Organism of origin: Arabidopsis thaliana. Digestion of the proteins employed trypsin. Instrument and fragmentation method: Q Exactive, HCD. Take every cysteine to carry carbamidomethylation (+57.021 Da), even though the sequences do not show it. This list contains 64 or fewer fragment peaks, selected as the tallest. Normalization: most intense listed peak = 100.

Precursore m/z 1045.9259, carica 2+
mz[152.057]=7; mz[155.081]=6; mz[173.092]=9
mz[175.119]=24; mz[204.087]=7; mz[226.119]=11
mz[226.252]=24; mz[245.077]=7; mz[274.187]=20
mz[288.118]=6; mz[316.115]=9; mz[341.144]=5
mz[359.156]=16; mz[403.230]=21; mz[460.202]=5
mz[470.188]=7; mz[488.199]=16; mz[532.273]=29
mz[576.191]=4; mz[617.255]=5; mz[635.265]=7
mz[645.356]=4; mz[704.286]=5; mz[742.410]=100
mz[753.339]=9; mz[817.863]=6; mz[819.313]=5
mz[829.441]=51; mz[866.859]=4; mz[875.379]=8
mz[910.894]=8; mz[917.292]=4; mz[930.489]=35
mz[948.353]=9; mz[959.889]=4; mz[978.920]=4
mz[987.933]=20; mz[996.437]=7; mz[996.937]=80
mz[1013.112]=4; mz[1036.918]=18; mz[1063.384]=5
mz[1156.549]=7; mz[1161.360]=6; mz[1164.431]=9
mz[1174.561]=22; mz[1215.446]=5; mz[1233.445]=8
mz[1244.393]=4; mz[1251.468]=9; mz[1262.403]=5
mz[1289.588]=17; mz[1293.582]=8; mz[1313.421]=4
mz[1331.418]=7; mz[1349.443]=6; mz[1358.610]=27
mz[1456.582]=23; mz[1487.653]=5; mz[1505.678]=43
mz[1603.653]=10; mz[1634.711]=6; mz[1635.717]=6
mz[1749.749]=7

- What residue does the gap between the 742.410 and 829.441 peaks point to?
  Peak-to-peak difference 87.031; matches serine (S), residue mass 87.032.

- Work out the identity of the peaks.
  y1 = 175.119 | y2 = 274.187 | y3 = 403.230 | y4 = 532.273 | y5 = 645.356 | y6 = 742.410 | y7 = 829.441 | y8 = 930.489 | y10 = 1174.561 | y11 = 1289.588 | y12 = 1456.582 | y13 = 1603.653 | y14++ = 866.859 | y16++ = 959.889 | b2 = 173.092 | b4 = 359.156 | b5 = 488.199 | b6 = 635.265 | b8 = 917.292 | b10 = 1161.360 | b11 = 1262.403 | b12 = 1349.443 | y10-H2O = 1156.549 | y12-H3PO4 = 1358.610 | y13-H3PO4 = 1505.678 | y13-H3PO4++ = 753.339 | y14-H3PO4 = 1634.711 | y14-H3PO4++ = 817.863 | y15-H3PO4 = 1749.749 | y15-H3PO4++ = 875.379 | y16-H3PO4++ = 910.894 | b2-H2O = 155.081 | b3-H2O = 226.119 | b4-H2O = 341.144 | b5-H2O = 470.188 | b6-H2O = 617.255 | b7-H3PO4 = 704.286 | b8-H3PO4 = 819.313 | b9-H3PO4 = 948.353 | b10-H3PO4 = 1063.384 | b11-H3PO4 = 1164.431 | b11-H2O = 1244.393 | b12-H3PO4 = 1251.468 | a5 = 460.202 | precursor-H3PO4++ = 996.937 | precursor-H2O++ = 1036.918 | internal-DE = 245.077 | internal-TAD = 288.118 | internal-ADE = 316.115 | y14-H3PO4 M+1 = 1635.717

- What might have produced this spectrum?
  ATADEFS(+79.97)DEDTSPIEEVR
Assignment confidence: secure
Other possibilities: n/a

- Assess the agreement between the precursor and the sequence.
  The computed m/z is 1045.9255; the error is therefore +0.4 ppm.

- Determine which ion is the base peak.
  The annotation at m/z 742.410 is y6, which stands for the last 6 residues (PIEEVR), charge 1+.

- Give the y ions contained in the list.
  y1, y2, y3, y4, y5, y6, y7, y8, y10, y11, y12, y13, y14 and y16.